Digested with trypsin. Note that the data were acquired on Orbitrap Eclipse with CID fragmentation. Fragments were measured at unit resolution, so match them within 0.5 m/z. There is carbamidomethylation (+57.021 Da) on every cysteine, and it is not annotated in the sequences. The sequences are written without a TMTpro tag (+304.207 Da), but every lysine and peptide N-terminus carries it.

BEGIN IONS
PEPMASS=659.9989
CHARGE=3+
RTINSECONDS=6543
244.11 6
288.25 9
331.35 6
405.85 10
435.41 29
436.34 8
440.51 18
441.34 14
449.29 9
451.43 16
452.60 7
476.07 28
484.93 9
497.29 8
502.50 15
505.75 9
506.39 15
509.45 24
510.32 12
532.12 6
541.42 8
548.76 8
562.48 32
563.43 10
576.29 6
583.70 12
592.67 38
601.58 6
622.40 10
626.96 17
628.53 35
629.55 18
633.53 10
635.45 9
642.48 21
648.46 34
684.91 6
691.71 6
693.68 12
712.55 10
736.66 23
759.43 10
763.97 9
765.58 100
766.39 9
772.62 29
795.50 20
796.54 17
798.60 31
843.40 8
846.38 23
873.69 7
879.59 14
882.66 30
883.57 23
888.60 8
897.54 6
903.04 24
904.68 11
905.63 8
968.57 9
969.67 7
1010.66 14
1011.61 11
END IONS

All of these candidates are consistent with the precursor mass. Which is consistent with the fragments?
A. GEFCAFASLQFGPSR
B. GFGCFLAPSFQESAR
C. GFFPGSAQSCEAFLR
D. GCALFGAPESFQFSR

GFFPGSAQSCEAFLR, candidate C. Matches among the b and y ions: 3 for A, 3 for B, 13 for C and 2 for D.

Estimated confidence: 0.99
Matched peaks: 288.25 = y(2) | 435.41 = y(3) | 436.34 = y(3) isotope | 476.07 = b(7)-H2O++ | 484.93 = b(7)++ | 506.39 = y(4) | 509.45 = b(2) | 541.42 = y(9)++ | 548.76 = b(8)++ | 592.67 = b(9)++ | 628.53 = a(3) | 635.45 = y(5) | 772.62 = b(12)++ | 795.50 = y(6) | 879.59 = b(6)-H2O | 882.66 = y(7) | 897.54 = b(6) | 968.57 = b(7) | 1010.66 = y(8) | 1011.61 = y(8) isotope